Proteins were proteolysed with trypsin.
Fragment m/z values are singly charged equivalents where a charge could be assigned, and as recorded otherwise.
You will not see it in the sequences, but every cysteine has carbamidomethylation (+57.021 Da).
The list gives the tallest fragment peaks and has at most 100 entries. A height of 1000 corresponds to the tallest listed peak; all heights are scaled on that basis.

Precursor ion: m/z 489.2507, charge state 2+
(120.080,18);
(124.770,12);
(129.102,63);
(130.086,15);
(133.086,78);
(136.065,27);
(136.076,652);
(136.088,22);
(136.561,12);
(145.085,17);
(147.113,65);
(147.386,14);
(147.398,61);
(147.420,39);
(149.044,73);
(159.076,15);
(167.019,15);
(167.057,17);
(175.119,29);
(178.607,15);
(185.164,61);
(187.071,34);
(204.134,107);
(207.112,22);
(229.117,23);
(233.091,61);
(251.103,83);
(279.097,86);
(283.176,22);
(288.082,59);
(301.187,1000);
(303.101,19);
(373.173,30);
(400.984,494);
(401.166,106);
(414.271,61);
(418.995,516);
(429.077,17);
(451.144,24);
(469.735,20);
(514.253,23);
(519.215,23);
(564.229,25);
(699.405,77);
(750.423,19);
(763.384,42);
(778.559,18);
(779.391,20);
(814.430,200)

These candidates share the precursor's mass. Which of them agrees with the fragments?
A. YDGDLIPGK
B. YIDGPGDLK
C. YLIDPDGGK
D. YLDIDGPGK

A
Matched b and y ions: 9 for A, 2 for B, 3 for C and 4 for D.

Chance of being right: 0.99
Explained peaks: y1 147.113; y2 204.134; y3 301.187; y4 414.271; y7 699.405; y8 814.430; b2 279.097; b4 451.144; b5 564.229; y1-H2O 129.102; y1-NH3 130.086; y3-H2O 283.176; a2 251.103; int(DL) 229.117; int(DGD) 288.082; int(DGDL) 401.166; imm(Y) 136.076